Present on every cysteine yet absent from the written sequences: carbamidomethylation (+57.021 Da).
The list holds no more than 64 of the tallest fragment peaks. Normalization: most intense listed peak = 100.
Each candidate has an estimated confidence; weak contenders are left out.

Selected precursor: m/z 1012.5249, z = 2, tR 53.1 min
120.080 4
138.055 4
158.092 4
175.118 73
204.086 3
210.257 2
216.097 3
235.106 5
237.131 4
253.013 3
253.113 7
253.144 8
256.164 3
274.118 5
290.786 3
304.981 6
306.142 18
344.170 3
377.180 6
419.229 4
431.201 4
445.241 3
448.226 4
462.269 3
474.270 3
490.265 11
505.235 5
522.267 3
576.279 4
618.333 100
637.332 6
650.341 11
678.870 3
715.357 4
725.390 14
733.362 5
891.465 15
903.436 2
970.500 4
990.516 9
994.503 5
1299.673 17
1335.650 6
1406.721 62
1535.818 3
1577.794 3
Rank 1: LETGAPRPPATVTN[+0.9840]AVSWR, 0.90
Monoisotopic mass: 2023.0487 Da
Precursor error: -6.6 ppm
Intensity explained: 66%
Backbone bonds with an ion: 6 of 18
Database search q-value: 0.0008
Protein match: AP-1 complex subunit mu-1 (Ap1m1, P35585)
Organism: Mus musculus
Precursor neutral mass: 2023.035 Da
Fragment assignments: 618.333 -> y5; 175.118 -> y1; 1406.721 -> b14; 1299.673 -> y12; 891.465 -> y17²⁺; 725.390 -> b7; 650.341 -> y12²⁺; 274.118 -> internal-SW; 733.362 -> y6; 158.092 -> y1-NH3; 448.226 -> y3; 431.201 -> y3-NH3; 344.170 -> y2-NH3

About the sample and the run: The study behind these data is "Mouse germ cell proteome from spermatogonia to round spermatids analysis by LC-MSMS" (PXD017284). The material is from Mus musculus. Sample details: material: male germ cells; fraction: fraction 3. enzyme=trypsin. Recorded with HCD fragmentation (instrument: Q Exactive HF).